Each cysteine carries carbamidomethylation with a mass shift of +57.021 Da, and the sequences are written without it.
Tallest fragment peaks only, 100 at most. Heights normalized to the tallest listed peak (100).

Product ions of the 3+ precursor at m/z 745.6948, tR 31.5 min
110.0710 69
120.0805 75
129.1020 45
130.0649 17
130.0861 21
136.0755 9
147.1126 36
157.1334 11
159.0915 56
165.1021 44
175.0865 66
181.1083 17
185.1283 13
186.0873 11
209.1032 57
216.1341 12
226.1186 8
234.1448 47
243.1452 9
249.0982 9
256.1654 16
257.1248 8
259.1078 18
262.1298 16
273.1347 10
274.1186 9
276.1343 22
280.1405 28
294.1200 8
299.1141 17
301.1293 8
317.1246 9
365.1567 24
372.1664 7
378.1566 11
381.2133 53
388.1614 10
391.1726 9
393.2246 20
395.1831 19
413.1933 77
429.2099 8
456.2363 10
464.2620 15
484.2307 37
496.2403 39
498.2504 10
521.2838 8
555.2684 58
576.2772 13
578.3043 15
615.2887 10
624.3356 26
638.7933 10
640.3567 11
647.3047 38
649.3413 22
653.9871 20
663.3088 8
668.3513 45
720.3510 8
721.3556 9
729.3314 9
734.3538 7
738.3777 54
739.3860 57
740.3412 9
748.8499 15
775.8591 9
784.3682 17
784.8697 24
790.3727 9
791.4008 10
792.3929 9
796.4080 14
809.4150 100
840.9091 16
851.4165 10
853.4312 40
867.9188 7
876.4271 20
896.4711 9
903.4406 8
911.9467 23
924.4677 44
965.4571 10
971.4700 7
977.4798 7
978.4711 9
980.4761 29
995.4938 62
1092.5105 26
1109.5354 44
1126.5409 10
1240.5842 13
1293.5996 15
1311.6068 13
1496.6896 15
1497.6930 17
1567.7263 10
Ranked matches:
  FQHAALAGGAW(+15.99)NWANKDFSK - good
Mods: oxidation on W11 | Monoisotopic mass: 2234.0657 Da | Matched intensity: 82% | Measured neutral mass: 2234.063 Da | Residues whose order the peaks leave open: F1-Q2
Fragment ions:
110.0710,H immonium
120.0805,F immonium
129.1020,y1-18
130.0861,y1-17
147.1126,y1
157.1334,int. AL-28
159.0915,W immonium
181.1083,int. HA-28
185.1283,int. AL
186.0873,int. AN
209.1032,int. HA
216.1341,y2-18
234.1448,y2
243.1452,int. NK
256.1654,int. AAL
257.1248,int. AGGA
259.1078,b2-17
273.1347,int. NW-28
274.1186,int. AW(+15.99)
276.1343,b2
280.1405,int. HAA
301.1293,int. NW
317.1246,int. W(+15.99)N
372.1664,int. NWA
381.2133,y3
388.1614,int. AW(+15.99)N
393.2246,int. HAAL
395.1831,b3-18
413.1933,b3
429.2099,int. ANKD
456.2363,a4
484.2307,b4
496.2403,y4
498.2504,y8^2+
555.2684,b5
624.3356,y5
640.3567,a6
647.3047,y10-18^2+
653.9871,y18^3+
668.3513,b6
721.3556,y6-17
738.3777,y6
739.3860,b7
748.8499,y13^2+
775.8591,y14-17^2+
784.3682,y14^2+
784.8697,y14^2+ iso1
791.4008,y7-18
792.3929,y7-17
796.4080,b8
809.4150,y7
840.9091,y15^2+
853.4312,b9
867.9188,y16-17^2+
876.4271,y16^2+
896.4711,a10
903.4406,y17-17^2+
911.9467,y17^2+
924.4677,b10
971.4700,y18-18^2+
977.4798,y8-18
978.4711,y8-17
980.4761,y18^2+
995.4938,y8
1092.5105,y9-17
1109.5354,y9
1126.5409,b11
1240.5842,b12
1293.5996,y10-18
1311.6068,y10
1496.6896,y13
1497.6930,b14
1567.7263,y14

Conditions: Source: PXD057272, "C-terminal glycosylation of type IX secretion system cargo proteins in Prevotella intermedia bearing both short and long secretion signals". This one is from Prevotella intermedia ATCC 25611 = DSM 20706. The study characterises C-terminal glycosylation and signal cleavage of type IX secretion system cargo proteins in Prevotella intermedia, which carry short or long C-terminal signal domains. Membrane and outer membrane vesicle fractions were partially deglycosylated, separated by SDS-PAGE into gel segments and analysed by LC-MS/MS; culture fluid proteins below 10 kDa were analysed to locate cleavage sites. Sample conditions: strain: ATCC 25611; medium: brain-heart infusion and tryptic soy broth with hemin, vitamin K and cysteine; time: 24 h growth. Proteins were proteolysed with trypsin. Instrument for these spectra: Orbitrap Fusion Lumos.